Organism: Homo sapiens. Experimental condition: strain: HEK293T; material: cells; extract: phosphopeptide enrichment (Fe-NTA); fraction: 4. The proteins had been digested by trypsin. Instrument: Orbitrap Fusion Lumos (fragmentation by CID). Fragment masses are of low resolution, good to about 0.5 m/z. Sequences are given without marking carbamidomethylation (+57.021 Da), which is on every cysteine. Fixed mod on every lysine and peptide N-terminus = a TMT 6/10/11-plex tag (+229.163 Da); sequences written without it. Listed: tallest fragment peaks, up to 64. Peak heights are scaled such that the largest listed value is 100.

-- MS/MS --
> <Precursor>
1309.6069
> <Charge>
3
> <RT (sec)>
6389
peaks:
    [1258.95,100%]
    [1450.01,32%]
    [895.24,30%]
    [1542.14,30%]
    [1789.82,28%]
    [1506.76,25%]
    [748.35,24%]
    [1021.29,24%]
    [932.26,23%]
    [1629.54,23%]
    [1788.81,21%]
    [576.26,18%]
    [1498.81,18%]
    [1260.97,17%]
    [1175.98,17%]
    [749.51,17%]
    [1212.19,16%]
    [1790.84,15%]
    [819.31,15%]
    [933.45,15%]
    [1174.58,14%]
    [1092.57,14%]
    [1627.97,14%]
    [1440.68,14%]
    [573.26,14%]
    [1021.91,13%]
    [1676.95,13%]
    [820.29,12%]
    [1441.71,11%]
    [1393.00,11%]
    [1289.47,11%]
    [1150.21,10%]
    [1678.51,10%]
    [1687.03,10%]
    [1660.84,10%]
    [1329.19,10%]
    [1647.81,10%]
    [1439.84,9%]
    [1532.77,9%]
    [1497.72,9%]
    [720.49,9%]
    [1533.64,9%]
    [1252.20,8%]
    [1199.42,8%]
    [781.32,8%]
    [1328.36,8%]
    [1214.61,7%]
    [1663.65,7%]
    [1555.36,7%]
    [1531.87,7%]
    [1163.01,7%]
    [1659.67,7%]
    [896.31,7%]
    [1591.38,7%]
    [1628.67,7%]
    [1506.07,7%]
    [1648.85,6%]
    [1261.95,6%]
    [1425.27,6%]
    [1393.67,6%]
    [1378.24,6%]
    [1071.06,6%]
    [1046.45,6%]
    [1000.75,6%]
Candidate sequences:
1) LDDAHSLGSGAGEGYEPIS(ph)DDELDEILAGDAEK, 85%
PTMs: phosphorylation on S19 | Molecular formula: C158[13C]8H259N38[15N]2O67P | Calculated monoisotopic mass: 3925.8036 Da | Precursor error: -1.2 ppm | Share of listed intensity explained: 25% | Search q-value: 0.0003 | Protein: Zinc finger CCCH domain-containing protein 13 (ZC3H13, Q5T200) | Order taken from the database: L1-D3, A4-H5, S6-E13, G14-Y15, I18-D21, E22-D24, E25-L27, G29-D30, A31-K33
Assignments: 576.26 is y3 | 748.35 is y5 | 819.31 is y6 | 1174.58 is y9 | 1531.87 is y12 | 1021.91 is y16²⁺ | 573.26 is b3 | 781.32 is b5 | 720.49 is b13²⁺ | 1659.67 is b15 | 1788.81 is b16 | 895.24 is b16²⁺ | 1163.01 is y32-H3PO4³⁺ | 1506.07 is b27-H3PO4²⁺ | 1789.82 is b16+i